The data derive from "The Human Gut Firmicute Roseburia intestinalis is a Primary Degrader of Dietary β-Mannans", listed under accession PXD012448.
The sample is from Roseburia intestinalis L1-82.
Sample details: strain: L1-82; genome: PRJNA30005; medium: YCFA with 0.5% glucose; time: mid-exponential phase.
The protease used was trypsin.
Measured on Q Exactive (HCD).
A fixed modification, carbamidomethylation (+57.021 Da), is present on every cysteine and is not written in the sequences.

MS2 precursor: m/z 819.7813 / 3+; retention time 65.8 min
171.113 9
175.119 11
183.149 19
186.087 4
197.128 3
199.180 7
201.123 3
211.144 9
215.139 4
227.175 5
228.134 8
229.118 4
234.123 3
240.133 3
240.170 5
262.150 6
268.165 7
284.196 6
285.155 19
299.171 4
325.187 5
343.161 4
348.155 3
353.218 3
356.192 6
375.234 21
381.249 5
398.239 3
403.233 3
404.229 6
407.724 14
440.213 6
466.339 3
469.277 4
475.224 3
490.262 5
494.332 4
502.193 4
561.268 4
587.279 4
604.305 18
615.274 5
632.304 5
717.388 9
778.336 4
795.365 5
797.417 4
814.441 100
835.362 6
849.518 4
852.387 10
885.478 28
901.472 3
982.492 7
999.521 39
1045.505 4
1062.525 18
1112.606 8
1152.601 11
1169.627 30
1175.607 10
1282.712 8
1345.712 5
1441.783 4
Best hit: LGNFEAYGPILLGLNAPINDLSR, 99%
Modifications: none | Molecular formula: C112H177N29O33 | Monoisotopic mass: 2456.3064 Da | Precursor error: +6.4 ppm | Share of listed intensity explained: 91% | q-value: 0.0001 | From protein: Phosphate acetyltransferase (pta, C7GFE6) | Location: 306-328 | Precursor neutral mass: 2456.322 Da | Order taken from the database: L1-G2, F4-E5, P9-I10
Peaks accounted for: b_2+ 171.113; y_1+ 175.119; internal PI-CO 183.149; internal NA 186.087; internal IL-CO 199.180; internal LS 201.123; internal PI 211.144; internal IL 227.175; internal LN 228.134; internal DL 229.118; y_2+ 262.150; internal GPI 268.165; internal LLG 284.196; b_3+ 285.155; internal LNA 299.171; internal PIN 325.187; internal IND 343.161; internal FEA 348.155; internal GLNA 356.192; y_3+ 375.234; internal GPIL 381.249; internal LGLN 398.239; y_7++ 407.724; internal PIND 440.213; y_4+ 490.262; internal PILLG 494.332; b_5+ 561.268; y_5-NH3+ 587.279; y_5+ 604.305; b_6-NH3+ 615.274; b_6+ 632.304; y_6+ 717.388; b_7-NH3+ 778.336; b_7+ 795.365; y_7-NH3+ 797.417; y_7+ 814.441; b_8-NH3+ 835.362; b_8+ 852.387; y_8+ 885.478; y_9-NH3+ 982.492; y_9+ 999.521; b_10-NH3+ 1045.505; b_10+ 1062.525; y_10+ 1112.606; y_11-NH3+ 1152.601; y_11+ 1169.627; b_11+ 1175.607; y_12+ 1282.712; b_13+ 1345.712; b_14-NH3+ 1441.783